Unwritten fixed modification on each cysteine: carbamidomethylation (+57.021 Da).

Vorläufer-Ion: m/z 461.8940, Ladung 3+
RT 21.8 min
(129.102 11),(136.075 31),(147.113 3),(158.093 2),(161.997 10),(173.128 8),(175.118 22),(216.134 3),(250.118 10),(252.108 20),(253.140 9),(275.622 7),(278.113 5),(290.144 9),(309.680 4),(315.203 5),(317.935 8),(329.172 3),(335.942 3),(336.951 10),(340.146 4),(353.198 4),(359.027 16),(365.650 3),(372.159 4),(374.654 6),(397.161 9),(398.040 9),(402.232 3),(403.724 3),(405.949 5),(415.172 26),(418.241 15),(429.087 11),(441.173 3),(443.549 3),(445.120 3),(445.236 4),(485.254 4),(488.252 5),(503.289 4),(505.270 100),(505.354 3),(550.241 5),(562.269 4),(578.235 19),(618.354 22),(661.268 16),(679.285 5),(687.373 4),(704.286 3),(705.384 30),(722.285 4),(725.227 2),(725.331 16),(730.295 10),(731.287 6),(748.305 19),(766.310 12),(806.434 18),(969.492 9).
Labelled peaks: 175.118 [y1 +R] | 290.144 [y2 +D] | 418.241 [y3 +K] | 505.270 [y4 +S] | 253.140 [y4^2+] | 618.354 [y5 +I] | 309.680 [y5^2+] | 705.384 [y6 +S] | 353.198 [y6^2+] | 806.434 [y7 +T] | 403.724 [y7^2+] | 969.492 [y8 +Y] | 485.254 [y8^2+] | 252.108 [b2 +HN] | 415.172 [b3 +Y] | 578.235 [b4 +Y] | 679.285 [b5 +T] | 340.146 [b5^2+] | 766.310 [b6 +S] | 158.093 [y1-NH3] | 488.252 [y4-NH3] | 687.373 [y6-H2O] | 397.161 [b3-H2O] | 661.268 [b5-H2O] | 748.305 [b6-H2O] | 374.654 [b6-H2O^2+] | 550.241 [a4] | 216.134 [int. SK] | 250.118 [int. NY-CO] | 278.113 [int. NY] | 441.173 [int. NYY] | 136.075 [imm Y]
Sequences that fit:
* HNYYTSISKDR (firm)
PTMs: none
Chemical formula: C60H90N18O20
Calculated mass: 1382.6579 Da
Bonds covered: 9 of 10
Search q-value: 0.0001
Protein: Phosphoglycerate mutase 2 (Pgam2, O70250)
Measured neutral mass: 1382.660 Da
Order taken from the database: H1-N2

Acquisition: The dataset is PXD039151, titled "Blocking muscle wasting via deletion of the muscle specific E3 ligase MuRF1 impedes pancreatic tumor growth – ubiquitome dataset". Sample from Mus musculus. Protein cleavage by trypsin. Instrument: Orbitrap Fusion Lumos, HCD.